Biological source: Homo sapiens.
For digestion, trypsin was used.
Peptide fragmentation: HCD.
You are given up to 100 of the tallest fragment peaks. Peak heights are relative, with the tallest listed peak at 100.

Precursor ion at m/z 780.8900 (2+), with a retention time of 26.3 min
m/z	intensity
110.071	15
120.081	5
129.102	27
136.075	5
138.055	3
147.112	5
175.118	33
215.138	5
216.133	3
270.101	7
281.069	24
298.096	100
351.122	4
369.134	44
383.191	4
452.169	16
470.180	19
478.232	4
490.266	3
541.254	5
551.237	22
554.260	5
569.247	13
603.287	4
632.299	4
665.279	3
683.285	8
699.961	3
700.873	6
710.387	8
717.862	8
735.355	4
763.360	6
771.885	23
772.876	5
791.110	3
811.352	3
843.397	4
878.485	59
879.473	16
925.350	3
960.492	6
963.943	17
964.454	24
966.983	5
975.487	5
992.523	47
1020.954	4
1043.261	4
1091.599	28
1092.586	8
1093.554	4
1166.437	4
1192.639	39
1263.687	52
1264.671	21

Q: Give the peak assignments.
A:
175.118 → y1
710.387 → y5
878.485 → y7
992.523 → y8
1091.599 → y9
1192.639 → y10
1263.687 → y11
700.873 → y12²⁺
298.096 → b2
369.134 → b3
470.180 → b4
569.247 → b5
683.285 → b6
975.487 → y8-NH3
351.122 → b3-H2O
452.169 → b4-H2O
551.237 → b5-H2O
665.279 → b6-H2O
270.101 → a2
541.254 → a5
771.885 → precursor-H2O²⁺
110.071 → immonium H
120.081 → immonium F
136.075 → immonium Y

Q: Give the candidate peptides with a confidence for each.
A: C[Carbamidomethyl]HATVNPAPFYKR, probability 99%